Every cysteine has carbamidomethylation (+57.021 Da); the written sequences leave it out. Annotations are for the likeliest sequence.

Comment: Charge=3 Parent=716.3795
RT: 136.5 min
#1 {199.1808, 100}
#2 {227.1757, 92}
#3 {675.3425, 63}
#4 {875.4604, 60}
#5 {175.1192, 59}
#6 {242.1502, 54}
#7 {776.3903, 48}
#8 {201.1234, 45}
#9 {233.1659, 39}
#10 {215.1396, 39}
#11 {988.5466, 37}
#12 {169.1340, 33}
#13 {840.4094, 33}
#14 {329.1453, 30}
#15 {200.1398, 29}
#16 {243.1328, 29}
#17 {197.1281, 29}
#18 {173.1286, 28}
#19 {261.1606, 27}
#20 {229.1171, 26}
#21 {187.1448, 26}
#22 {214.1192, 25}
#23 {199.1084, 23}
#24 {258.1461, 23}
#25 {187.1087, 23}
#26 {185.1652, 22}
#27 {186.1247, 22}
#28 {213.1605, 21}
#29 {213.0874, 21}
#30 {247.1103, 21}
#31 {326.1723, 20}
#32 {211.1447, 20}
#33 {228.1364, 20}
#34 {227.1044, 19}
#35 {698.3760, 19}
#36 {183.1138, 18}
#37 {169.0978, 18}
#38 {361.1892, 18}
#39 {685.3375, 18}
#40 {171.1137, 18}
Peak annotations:
175.12 y1 +R
675.34 y7
776.39 y8 +T
875.46 y9 +V
988.55 y10 +I
685.34 y13^2 +N(+0.98)EH
840.41 y15^2 +YF
227.18 b2 +IL
199.18 a2
Assignment: ILLQYFN(+0.98)EHIVTPATSGSR
Reliability: 85%
Also possible: n/a
Elemental formula: C97H151N25O30
Intensity explained: 39%
Cleavages seen: 8 of 18
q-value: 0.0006
From protein: ATPase family AAA domain-containing protein 3 (atad-3, Q20748)
Residues: 481-499
Protein's organism: Caenorhabditis elegans

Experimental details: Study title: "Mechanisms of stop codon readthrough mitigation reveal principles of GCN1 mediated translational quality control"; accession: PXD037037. The study covers Caenorhabditis elegans and Homo sapiens. The peptides result from digestion with trypsin. Acquisition details: instrument Q Exactive HF, fragmentation HCD.